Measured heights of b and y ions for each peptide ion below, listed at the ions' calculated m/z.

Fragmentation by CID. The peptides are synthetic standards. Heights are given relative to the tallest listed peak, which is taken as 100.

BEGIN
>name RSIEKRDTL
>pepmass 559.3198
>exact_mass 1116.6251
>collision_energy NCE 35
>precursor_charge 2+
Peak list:
- 233.150 / 1.0 y2
- 244.140 / 1.0 b2
- 357.224 / 4.0 b3
- 381.211 / 2.0 y6++
- 385.735 / 14.0 b6++
- 443.249 / 100.0 b7++
- 481.269 / 11.0 y8++
- 486.267 / 59.0 b4
- 493.773 / 20.0 b8++
- 504.278 / 10.0 y4
- 614.362 / 6.0 b5
- 632.373 / 45.0 y5
- 761.415 / 4.0 y6
- 770.463 / 1.0 b6
- 874.499 / 5.0 y7
- 961.531 / 10.0 y8
END

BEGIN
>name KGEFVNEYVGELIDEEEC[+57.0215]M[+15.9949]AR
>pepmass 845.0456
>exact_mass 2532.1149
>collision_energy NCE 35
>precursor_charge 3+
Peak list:
- 246.156 / 3.0 y2
- 315.166 / 1.0 b3
- 393.191 / 13.0 y3
- 462.235 / 3.0 b4
- 470.679 / 2.0 y7++
- 484.230 / 2.0 b8++
- 528.192 / 6.0 y8++
- 533.764 / 2.0 b9++
- 553.222 / 49.0 y4
- 561.303 / 7.0 b5
- 562.275 / 4.0 b10++
- 584.734 / 10.0 y9++
- 626.796 / 35.0 b11++
- 641.276 / 8.0 y10++
- 675.346 / 14.0 b6
- 682.265 / 55.0 y5
- 683.338 / 100.0 b12++
- 705.797 / 3.0 y11++
- 734.308 / 10.0 y12++
- 739.880 / 55.0 b13++
- 783.842 / 1.0 y13++
- 797.393 / 37.0 b14++
- 804.389 / 11.0 b7
- 811.307 / 47.0 y6
- 861.915 / 12.0 b15++
- 865.374 / 3.0 y14++
- 926.436 / 41.0 b16++
- 929.895 / 3.0 y15++
- 940.350 / 33.0 y7
- 967.452 / 13.0 b8
- 986.917 / 2.0 y16++
- 990.957 / 59.0 b17++
- 1036.451 / 3.0 y17++
- 1055.377 / 95.0 y8
- 1066.520 / 29.0 b9
- 1070.973 / 18.0 b18++
- 1109.985 / 2.0 y18++
- 1123.542 / 7.0 b10
- 1144.490 / 28.0 b19++
- 1168.461 / 27.0 y9
- 1174.506 / 2.0 y19++
- 1180.009 / 76.0 b20++
- 1252.584 / 24.0 b11
- 1281.545 / 4.0 y10
- 1365.668 / 22.0 b12
- 1467.609 / 2.0 y12
- 1478.753 / 7.0 b13
- 1593.780 / 3.0 b14
- 1722.822 / 1.0 b15
END

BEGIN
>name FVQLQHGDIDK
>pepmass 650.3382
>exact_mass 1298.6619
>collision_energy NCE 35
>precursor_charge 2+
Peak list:
- 247.144 / 12.2 b2
- 262.140 / 12.2 y2
- 375.203 / 64.6 b3
- 463.230 / 3.7 b8++
- 488.287 / 12.2 b4
- 490.251 / 8.5 y4
- 527.270 / 42.7 y9++
- 547.272 / 40.2 y5
- 576.804 / 26.8 y10++
- 616.345 / 8.5 b5
- 684.331 / 63.4 y6
- 753.404 / 18.3 b6
- 810.426 / 6.1 b7
- 812.390 / 21.9 y7
- 925.453 / 100.0 b8
- 1038.537 / 20.7 b9
- 1053.532 / 28.1 y9
- 1152.601 / 1.2 y10
- 1153.564 / 29.3 b10
END

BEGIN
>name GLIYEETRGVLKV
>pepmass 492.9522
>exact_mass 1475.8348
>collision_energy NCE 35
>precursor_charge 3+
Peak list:
- 171.113 / 9.5 b2
- 246.181 / 2.1 y2
- 284.197 / 11.6 b3
- 336.232 / 1.1 y6++
- 359.265 / 4.2 y3
- 386.756 / 7.4 y7++
- 447.260 / 7.4 b4
- 451.277 / 6.3 y8++
- 458.334 / 2.1 y4
- 481.751 / 18.9 b8++
- 510.261 / 1.1 b9++
- 515.355 / 29.5 y5
- 559.796 / 5.3 b10++
- 576.303 / 4.2 b5
- 597.330 / 100.0 y10++
- 653.872 / 100.0 y11++
- 671.456 / 2.1 y6
- 680.385 / 3.2 b12++
END

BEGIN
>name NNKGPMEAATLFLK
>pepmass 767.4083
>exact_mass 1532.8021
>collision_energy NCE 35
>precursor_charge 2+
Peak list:
- 229.093 / 2.0 b2
- 260.197 / 3.0 y2
- 357.188 / 7.1 b3
- 386.176 / 1.0 b7++
- 407.265 / 8.1 y3
- 414.210 / 10.1 b4
- 507.737 / 3.0 b10++
- 511.262 / 2.0 b5
- 512.281 / 1.0 y9++
- 520.349 / 5.1 y4
- 564.279 / 2.0 b11++
- 589.318 / 4.0 y11++
- 621.397 / 9.1 y5
- 637.814 / 2.0 b12++
- 642.303 / 3.0 b6
- 653.365 / 65.7 y12++
- 692.434 / 8.1 y6
- 694.356 / 7.1 b13++
- 710.387 / 19.2 y13++
- 771.345 / 1.0 b7
- 842.383 / 3.0 b8
- 892.514 / 9.1 y8
- 913.420 / 5.1 b9
- 1014.467 / 4.0 b10
- 1023.554 / 2.0 y9
- 1120.607 / 38.4 y10
- 1127.551 / 6.1 b11
- 1177.629 / 100.0 y11
- 1274.620 / 6.1 b12
- 1305.724 / 5.1 y12
- 1387.704 / 6.1 b13
END

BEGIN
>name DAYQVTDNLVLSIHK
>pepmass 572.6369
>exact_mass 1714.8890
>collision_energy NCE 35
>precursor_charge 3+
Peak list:
- 187.071 / 4.0 b2
- 350.135 / 10.0 b3
- 397.256 / 2.0 y3
- 462.287 / 7.0 y8++
- 478.193 / 7.0 b4
- 484.288 / 5.0 y4
- 519.801 / 7.0 y9++
- 597.372 / 7.0 y5
- 619.859 / 89.0 y11++
- 678.309 / 1.0 b6
- 683.888 / 93.0 y12++
- 696.440 / 6.0 y6
- 765.420 / 100.0 y13++
- 923.567 / 1.0 y8
END

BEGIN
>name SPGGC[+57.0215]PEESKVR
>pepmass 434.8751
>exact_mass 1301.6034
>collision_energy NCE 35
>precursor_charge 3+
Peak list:
- 185.092 / 6.0 b2
- 242.114 / 1.0 b3
- 245.161 / 5.0 y4++
- 274.187 / 2.0 y2
- 422.730 / 13.0 y7++
- 459.166 / 1.0 b5
- 489.314 / 2.0 y4
- 502.745 / 4.0 y8++
- 531.256 / 12.0 y9++
- 559.767 / 100.0 y10++
- 608.293 / 7.0 y11++
- 618.357 / 2.0 y5
- 685.261 / 1.0 b7
- 814.304 / 1.0 b8
- 844.452 / 2.0 y7
END